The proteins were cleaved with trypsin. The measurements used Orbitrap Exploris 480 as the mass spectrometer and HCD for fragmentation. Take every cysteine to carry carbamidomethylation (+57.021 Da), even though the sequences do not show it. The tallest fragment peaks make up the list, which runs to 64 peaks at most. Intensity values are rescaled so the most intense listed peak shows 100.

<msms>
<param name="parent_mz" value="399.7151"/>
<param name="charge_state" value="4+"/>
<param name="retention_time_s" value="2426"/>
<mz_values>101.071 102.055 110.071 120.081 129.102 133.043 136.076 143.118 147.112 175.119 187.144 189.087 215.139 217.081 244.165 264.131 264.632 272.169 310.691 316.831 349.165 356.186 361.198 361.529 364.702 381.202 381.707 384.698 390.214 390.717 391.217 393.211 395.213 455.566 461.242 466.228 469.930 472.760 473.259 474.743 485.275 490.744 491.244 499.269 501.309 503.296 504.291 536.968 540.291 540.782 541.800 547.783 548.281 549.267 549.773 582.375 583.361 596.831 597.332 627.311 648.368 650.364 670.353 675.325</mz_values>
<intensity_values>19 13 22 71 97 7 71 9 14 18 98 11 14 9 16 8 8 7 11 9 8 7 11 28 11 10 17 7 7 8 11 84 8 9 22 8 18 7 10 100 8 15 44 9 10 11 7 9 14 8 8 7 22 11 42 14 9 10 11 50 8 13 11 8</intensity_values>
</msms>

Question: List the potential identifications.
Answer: TLKGTFYGHYRPR 99%

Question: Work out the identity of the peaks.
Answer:
- 110.071: Imm-H
- 120.081: Imm-F
- 136.076: Imm-Y
- 175.119: y1
- 187.144: a2
- 215.139: b2
- 272.169: y2
- 316.831: y7+++
- 356.186: y5-NH3++
- 364.702: y5++
- 384.698: y6-NH3++
- 393.211: y6++
- 395.213: p-H2O++++
- 461.242: y11+++
- 466.228: y7-NH3++
- 474.743: y7++
- 501.309: b5
- 548.281: y8++
- 627.311: y10++
- 648.368: b6

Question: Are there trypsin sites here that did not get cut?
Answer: 1 altogether: after K3.

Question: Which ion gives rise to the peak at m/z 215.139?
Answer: The ion b2 accounts for m/z 215.139: the first 2 residues (TL), charge 1+.

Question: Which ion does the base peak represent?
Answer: The peak at m/z 474.743 is assigned to y7++, which represents the last 7 residues (YGHYRPR), charge 2+.